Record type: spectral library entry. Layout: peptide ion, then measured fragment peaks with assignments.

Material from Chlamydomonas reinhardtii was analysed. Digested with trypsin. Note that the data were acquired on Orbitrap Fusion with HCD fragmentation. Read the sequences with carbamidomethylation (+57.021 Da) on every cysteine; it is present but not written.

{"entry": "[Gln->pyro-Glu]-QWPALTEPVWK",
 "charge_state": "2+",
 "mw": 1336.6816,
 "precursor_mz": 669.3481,
 "peaks": [[130.065, 0.05], [130.086, 0.05, "y1-NH3"], [141.102, 0.17, "PA-CO internal"], [147.113, 0.05, "y1"], [159.092, 0.06, "imm(W)"], [169.097, 0.22, "PA internal"], [173.481, 1.00], [221.084, 0.05], [254.186, 0.05], [270.123, 0.07, "a2"], [282.181, 0.08, "PAL internal"], [298.118, 0.09, "b2"], [315.181, 0.05, "y2-H2O"], [333.191, 0.18, "y2"], [355.069, 0.11], [359.028, 0.07], [361.025, 0.05], [365.218, 0.06], [367.175, 0.05, "a3"], [395.171, 0.36, "b3"], [466.208, 0.17, "b4"], [494.259, 0.04], [512.271, 0.05, "PALTE internal"], [520.792, 0.57, "y9^2"], [529.312, 0.31, "y4"], [640.347, 0.04, "y5-H2O"], [649.841, 0.04], [658.356, 0.07, "y5"], [759.403, 0.44, "y6"], [836.831, 0.04], [872.487, 0.26, "y7"], [901.644, 0.04], [923.906, 0.04], [943.526, 0.21, "y8"], [1040.578, 0.08, "y9"], [1053.849, 0.04], [1095.798, 0.05], [1184.832, 0.04], [1202.779, 0.04], [1236.278, 0.04]]}
P(correct): 99%

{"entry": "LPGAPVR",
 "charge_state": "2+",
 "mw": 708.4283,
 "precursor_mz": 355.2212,
 "peaks": [[127.087, 0.03, "PG-CO internal"], [129.102, 0.01], [155.082, 0.11, "PG internal"], [156.077, 0.03], [158.092, 0.01, "y1-NH3"], [169.133, 0.03, "PV-CO internal"], [173.480, 0.07], [173.485, 0.07], [175.119, 0.10, "y1"], [183.076, 0.01], [183.149, 0.06, "a2"], [186.124, 0.01], [197.128, 0.03, "PV internal"], [198.123, 0.01], [211.144, 0.02, "b2"], [214.154, 0.01], [226.118, 0.11, "PGA internal"], [227.114, 0.01], [257.160, 0.01, "y2-NH3"], [268.165, 0.01, "b3"], [268.978, 0.03], [285.009, 0.19], [298.679, 1.00, "y6^2"], [303.020, 0.02], [311.207, 0.02], [323.171, 0.02, "PGAP internal"], [371.240, 0.24, "y3"], [373.080, 0.01], [394.244, 0.01], [422.240, 0.01, "PGAPV internal"], [425.250, 0.01, "y4-NH3"], [439.266, 0.01], [442.277, 0.12, "y4"], [482.272, 0.02, "y5-NH3"], [499.298, 0.93, "y5"], [510.304, 0.01], [579.323, 0.01, "y6-NH3"], [596.351, 0.31, "y6"]]}
P(correct): 99%

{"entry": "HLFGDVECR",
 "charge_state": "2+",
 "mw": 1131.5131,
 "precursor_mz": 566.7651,
 "peaks": [[110.071, 0.36, "imm(H)"], [120.081, 0.07, "imm(F)"], [136.076, 0.12], [173.480, 0.42], [173.485, 0.13], [175.119, 0.10, "y1"], [178.134, 0.06], [193.097, 0.35], [206.129, 0.03], [207.112, 0.08], [221.092, 0.03], [223.155, 0.60, "a2"], [235.108, 0.04], [251.150, 0.63, "b2"], [308.124, 0.06], [318.123, 0.06, "y2-NH3"], [335.149, 0.15, "y2"], [375.199, 0.03], [380.208, 0.17, "b3-H2O"], [398.219, 0.04, "b3"], [409.187, 0.04], [438.715, 0.04], [447.719, 0.07], [476.246, 0.08], [531.272, 0.06], [557.760, 0.14, "prec-H2O^2"], [563.260, 0.18, "y4"], [577.294, 0.13], [602.289, 0.06], [678.341, 0.30], [703.374, 0.04], [735.309, 0.25, "y6"], [798.376, 0.04, "b7"], [817.418, 0.12], [825.409, 0.15], [882.377, 1.00, "y7"], [894.432, 0.04], [912.442, 0.27], [964.484, 0.07], [995.461, 0.33, "y8"]]}
P(correct): 99%

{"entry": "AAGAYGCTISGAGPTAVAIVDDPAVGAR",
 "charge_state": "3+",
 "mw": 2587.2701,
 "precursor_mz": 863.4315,
 "peaks": [[173.480, 0.58], [173.485, 0.46], [238.118, 0.20], [271.140, 0.13, "b4"], [303.177, 0.10, "y3"], [309.155, 0.06], [391.532, 0.06], [570.335, 1.00, "y6"], [583.516, 0.06], [647.829, 0.06], [648.619, 0.06], [651.256, 0.07, "b7"], [659.298, 0.17], [668.302, 0.08], [685.363, 0.15, "y7"], [694.816, 0.44], [703.822, 0.14], [753.355, 0.17], [759.049, 0.07], [788.875, 0.09], [789.374, 0.10], [800.390, 0.55, "y8"], [847.374, 0.07, "b9-H2O"], [865.386, 0.12, "b9"], [887.055, 0.06], [899.457, 0.67, "y9"], [938.405, 0.06], [952.416, 0.06, "b10"], [1006.126, 0.07], [1012.542, 0.54, "y10"], [1080.477, 0.18, "b12"], [1083.577, 0.36, "y11"], [1137.500, 0.22, "b13"], [1182.644, 0.09, "y12"], [1545.524, 0.07], [1594.689, 0.07], [1653.651, 0.06], [1895.994, 0.06], [1997.176, 0.17], [1997.357, 0.09]]}
P(correct): 99%